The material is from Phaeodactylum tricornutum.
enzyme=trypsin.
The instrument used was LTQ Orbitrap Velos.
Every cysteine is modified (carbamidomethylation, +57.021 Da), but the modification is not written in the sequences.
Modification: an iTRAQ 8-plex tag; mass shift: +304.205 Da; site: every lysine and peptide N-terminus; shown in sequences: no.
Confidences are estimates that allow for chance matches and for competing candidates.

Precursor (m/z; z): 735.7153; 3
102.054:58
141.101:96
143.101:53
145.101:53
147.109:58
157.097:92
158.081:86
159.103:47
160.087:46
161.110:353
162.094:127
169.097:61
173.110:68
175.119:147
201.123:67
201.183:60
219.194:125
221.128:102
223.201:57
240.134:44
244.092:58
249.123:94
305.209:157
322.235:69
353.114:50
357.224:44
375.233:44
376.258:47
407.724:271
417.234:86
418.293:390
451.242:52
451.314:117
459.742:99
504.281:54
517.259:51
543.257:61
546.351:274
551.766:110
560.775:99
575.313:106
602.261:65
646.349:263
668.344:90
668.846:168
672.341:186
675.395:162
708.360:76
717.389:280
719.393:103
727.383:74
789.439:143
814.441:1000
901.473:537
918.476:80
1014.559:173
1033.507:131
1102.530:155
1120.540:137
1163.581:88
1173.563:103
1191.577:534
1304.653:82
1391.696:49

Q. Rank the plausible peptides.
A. LQENEDSALSPAAAETVR
How sure: near certain, 99%
Other possibilities: n/a

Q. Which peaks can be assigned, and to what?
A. 175.119: y1, 375.233: y3, 504.281: y4, 575.313: y5, 646.349: y6, 717.389: y7, 814.441: y8, 407.724: y8++, 901.473: y9, 451.242: y9++, 1014.559: y10, 418.293: b1, 546.351: b2, 675.395: b3, 789.439: b4, 918.476: b5, 1033.507: b6, 1120.540: b7, 1191.577: b8, 1304.653: b9, 1391.696: b10, 357.224: y3-H2O, 1102.530: b7-H2O, 1173.563: b8-H2O, 1163.581: a8, 141.101: PA-CO internal, 169.097: PA internal, 201.123: LS internal, 240.134: PAA internal, 244.092: EN internal, 102.054: imm E

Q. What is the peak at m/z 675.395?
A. m/z 675.395 is assigned as b3, that is, the first 3 residues (LQE), charge 1+.

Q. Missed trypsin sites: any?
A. No site was missed.